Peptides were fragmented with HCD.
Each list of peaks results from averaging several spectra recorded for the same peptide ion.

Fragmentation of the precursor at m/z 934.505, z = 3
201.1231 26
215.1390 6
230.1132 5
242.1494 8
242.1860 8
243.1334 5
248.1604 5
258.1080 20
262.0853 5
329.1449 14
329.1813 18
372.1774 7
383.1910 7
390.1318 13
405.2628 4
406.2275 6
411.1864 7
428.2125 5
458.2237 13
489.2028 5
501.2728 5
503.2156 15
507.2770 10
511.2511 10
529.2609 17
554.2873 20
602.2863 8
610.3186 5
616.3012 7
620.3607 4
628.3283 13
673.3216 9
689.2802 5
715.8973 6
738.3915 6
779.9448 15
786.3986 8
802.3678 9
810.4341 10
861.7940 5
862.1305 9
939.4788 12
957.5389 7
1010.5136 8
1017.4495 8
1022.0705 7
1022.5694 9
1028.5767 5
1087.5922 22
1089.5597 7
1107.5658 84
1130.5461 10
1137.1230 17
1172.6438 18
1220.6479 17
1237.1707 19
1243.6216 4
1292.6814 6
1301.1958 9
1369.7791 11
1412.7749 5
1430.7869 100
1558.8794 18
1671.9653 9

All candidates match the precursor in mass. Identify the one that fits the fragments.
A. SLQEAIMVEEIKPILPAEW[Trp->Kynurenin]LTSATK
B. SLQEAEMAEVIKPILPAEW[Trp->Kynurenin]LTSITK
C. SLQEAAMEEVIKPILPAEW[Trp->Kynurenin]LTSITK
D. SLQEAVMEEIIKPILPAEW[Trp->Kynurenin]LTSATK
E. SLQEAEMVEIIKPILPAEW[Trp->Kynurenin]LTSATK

D (SLQEAVMEEIIKPILPAEW[Trp->Kynurenin]LTSATK). In terms of matched b and y ions, the counts are 25 for A, 9 for B, 9 for C, 29 for D and 27 for E.

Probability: 99%
Marked peaks:
* 1430.7869 = y13+
* 1107.5658 = y10+
* 201.1231 = b2+
* 1087.5922 = y19++
* 554.2873 = y10++
* 258.1080 = internal-QE
* 1237.1707 = y22++
* 1172.6438 = y21++
* 1558.8794 = y14+
* 329.1813 = b3+
* 1220.6479 = y11+
* 529.2609 = b5+
* 1137.1230 = y20++
* 503.2156 = internal-MEEI
* 779.9448 = y14++
* 329.1449 = internal-QEA
* 458.2237 = b4+
* 390.1318 = internal-MEE
* 628.3283 = b6+
* 939.4788 = y8+
* 1130.5461 = b10+
* 810.4341 = y7+
* 507.2770 = y5+
* 511.2511 = b5-H2O+
* 1301.1958 = y23++
* 1022.5694 = y18++ isotope
* 1671.9653 = y15+
* 242.1860 = internal-IK
* 242.1494 = internal-LQ
* 1017.4495 = b9+
* 1010.5136 = y9+
* 372.1774 = internal-EEI
* 1022.0705 = y18++
* 1089.5597 = y10-H2O+
* 715.8973 = y13++
* 215.1390 = internal-LT
* 1292.6814 = y23-NH3++
* 406.2275 = y4+
* 1412.7749 = y13-H2O+
* 610.3186 = b6-H2O+
* 243.1334 = internal-EI
* 501.2728 = a5+
* 489.2028 = internal-VMEE
* 230.1132 = internal-QE-CO
* 248.1604 = y2+
* 428.2125 = internal-QEAV
* 620.3607 = y6+
* 1243.6216 = b11+